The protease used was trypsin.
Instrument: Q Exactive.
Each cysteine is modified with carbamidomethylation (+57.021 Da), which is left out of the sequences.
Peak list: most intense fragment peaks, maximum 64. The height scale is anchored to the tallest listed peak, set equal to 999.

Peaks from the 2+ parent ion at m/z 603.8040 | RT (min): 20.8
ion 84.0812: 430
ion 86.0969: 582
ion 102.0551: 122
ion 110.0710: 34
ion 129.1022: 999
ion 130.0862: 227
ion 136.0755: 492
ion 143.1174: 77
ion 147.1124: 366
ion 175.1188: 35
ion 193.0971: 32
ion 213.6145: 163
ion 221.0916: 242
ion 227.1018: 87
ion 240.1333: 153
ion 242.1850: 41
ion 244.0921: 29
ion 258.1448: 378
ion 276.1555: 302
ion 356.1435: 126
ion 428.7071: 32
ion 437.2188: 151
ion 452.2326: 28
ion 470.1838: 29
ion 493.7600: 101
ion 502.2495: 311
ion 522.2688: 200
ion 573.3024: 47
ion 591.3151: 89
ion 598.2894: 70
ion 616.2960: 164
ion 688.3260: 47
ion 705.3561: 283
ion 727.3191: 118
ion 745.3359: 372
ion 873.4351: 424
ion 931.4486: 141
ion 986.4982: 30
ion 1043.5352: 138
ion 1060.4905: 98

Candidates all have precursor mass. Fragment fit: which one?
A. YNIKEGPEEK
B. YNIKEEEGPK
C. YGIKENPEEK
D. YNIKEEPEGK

Best fit: C

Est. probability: 99%
Fragment ions: immonium K-NH3 84.0812, immonium L/I 86.0969, immonium E 102.0551, y1-H2O 129.1022, y1-NH3 130.0862, immonium Y 136.0755, y1 147.1124, a2 193.0971, b2 221.0916, int(PE) 227.1018, int(IK) 242.1850, int(EN) 244.0921, y2-H2O 258.1448, y2 276.1555, int(PEE) 356.1435, y7-NH3++ 428.7071, y7++ 437.2188, int(ENPE) 470.1838, y8++ 493.7600, y4 502.2495, y9++ 522.2688, b5-H2O 573.3024, b5 591.3151, y5 616.2960, b6-NH3 688.3260, b6 705.3561, y6-H2O 727.3191, y6 745.3359, y7 873.4351, b8 931.4486, y9 1043.5352, b9 1060.4905